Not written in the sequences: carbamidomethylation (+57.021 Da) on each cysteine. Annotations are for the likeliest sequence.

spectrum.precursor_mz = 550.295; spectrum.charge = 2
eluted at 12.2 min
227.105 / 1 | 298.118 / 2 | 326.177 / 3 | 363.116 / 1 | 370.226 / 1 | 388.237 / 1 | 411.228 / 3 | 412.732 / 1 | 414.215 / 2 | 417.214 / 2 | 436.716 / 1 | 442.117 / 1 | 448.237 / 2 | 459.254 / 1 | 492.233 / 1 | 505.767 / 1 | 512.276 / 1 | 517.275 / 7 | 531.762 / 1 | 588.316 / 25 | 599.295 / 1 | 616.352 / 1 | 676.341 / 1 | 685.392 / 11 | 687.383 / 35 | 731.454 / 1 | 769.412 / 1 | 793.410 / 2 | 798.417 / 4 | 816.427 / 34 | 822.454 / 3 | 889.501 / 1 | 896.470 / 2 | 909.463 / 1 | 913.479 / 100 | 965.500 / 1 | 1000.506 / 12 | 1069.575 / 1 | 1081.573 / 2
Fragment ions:
227.105,internal PE
388.237,y(3)
448.237,y(8)-H2O++
512.276,b(5)
517.275,y(4)
588.316,y(5)
687.383,y(6)
798.417,y(7)-H2O
816.427,y(7)
913.479,y(8)
1000.506,y(9)
Match: VSPEVAENVR, 99%
Calculated monoisotopic mass: 1098.5669 Da
Cleavages seen: 7 of 9
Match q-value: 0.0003
Protein: Triosephosphate isomerase (AM587_10011904, W2L7W1)
Location: 198-207
Species: Phytophthora nicotianae

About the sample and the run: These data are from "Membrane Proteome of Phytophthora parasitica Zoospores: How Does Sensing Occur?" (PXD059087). The sample comes from Phytophthora nicotianae. Sample conditions: material: zoospore flagella membrane fraction; time: zoospore stage; medium: V8 liquid medium, then 2% water agar for 7 days, zoospores released in water; extract: membrane-enriched (Mem-PER), SDS-PAGE gel band in-gel tryptic digest. Peptides were produced with trypsin as the protease. The peptides were measured on timsTOF Pro.